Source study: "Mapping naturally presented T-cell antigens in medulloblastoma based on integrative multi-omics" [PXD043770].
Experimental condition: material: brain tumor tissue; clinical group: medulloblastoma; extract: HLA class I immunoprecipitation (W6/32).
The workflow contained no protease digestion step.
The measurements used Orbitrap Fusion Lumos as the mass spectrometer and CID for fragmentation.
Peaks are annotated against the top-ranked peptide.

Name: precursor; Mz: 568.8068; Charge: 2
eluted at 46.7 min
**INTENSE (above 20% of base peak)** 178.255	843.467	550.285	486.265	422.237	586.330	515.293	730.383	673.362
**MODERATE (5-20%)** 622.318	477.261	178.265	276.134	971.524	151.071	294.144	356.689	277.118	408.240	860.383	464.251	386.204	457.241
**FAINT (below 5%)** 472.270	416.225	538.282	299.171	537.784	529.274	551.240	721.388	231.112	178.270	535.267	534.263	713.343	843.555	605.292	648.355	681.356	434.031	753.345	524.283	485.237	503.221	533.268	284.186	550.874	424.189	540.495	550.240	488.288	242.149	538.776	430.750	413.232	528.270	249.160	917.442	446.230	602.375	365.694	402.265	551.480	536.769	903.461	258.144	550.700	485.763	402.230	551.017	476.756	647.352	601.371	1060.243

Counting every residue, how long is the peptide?
Its length is 11 residues.

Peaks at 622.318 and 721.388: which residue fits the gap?
For a gap of 99.070, the match is valine (V), with residue mass 99.068.

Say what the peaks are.
int LQ 242.149; int SAV 258.144; y2-H2O 276.134; y2-NH3 277.118; y2 294.144; int GLQ 299.171; b8-H2O²⁺ 356.689; b8²⁺ 365.694; int SGLQ 386.204; b9-H2O²⁺ 413.232; b4 416.225; b9²⁺ 422.237; y4 464.251; b10-H2O²⁺ 477.261; b10²⁺ 486.265; b5 515.293; y5-H2O 533.268; b6 586.330; y6-NH3 605.292; y6 622.318; b7 673.362; y7 721.388; b8 730.383; b9 843.467; b10 971.524

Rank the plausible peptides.
RTSAVASGLQF (prob. 99%)

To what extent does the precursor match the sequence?
The error is +0.4 ppm, given a calculated m/z of 568.8066.

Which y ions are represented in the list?
y2, y4, y6 and y7.

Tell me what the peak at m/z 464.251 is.
m/z: 464.251 | Ion: y4 | Description: the last 4 residues (GLQF), charge 1+